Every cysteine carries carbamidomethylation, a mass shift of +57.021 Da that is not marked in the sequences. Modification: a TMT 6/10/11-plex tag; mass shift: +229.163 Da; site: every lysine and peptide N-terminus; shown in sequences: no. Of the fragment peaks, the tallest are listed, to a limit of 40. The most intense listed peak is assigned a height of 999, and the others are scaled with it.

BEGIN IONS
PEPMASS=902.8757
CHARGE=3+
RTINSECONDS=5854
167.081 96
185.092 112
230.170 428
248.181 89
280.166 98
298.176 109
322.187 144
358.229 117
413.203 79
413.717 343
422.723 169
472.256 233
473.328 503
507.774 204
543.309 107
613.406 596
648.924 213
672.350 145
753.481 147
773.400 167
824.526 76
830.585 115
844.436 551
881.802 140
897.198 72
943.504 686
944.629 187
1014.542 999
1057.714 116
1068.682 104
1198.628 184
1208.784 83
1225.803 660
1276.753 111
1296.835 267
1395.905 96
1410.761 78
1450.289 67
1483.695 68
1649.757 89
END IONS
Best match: QGQETAVAPSLVAPALNKPK - very high, 99%
Modifications: only the fixed ones
Calculated mass: 2705.6048 Da
Precursor error: +0.2 ppm
Matched intensity: 77%
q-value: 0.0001
Protein: End-binding protein 1 (MAPRE1, A0ABI7ZAR0)
Measured neutral mass: 2705.605 Da
Fragment matches:
473.328	y2
830.585	y3
944.629	y4
1057.714	y5
1225.803	y7
613.406	y7^2+
1296.835	y8
648.924	y8^2+
1395.905	y9
358.229	b1
543.309	b3
672.350	b4
773.400	b5
844.436	b6
943.504	b7
1014.542	b8
1198.628	b10
1208.784	y7-17
897.198	precursor-17^3+
167.081	int. PS-18
185.092	int. PS
280.166	int. PSL-18
298.176	int. PSL
753.481	int. PALNK
230.170	intact tag

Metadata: The material is from Felis catus. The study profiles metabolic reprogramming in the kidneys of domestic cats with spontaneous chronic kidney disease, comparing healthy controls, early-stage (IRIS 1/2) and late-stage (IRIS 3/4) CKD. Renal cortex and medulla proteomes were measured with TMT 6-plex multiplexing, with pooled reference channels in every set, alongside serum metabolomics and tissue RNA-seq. The sample: material: kidney medulla. Enzyme: trypsin. Acquisition instrument: Orbitrap Fusion Lumos.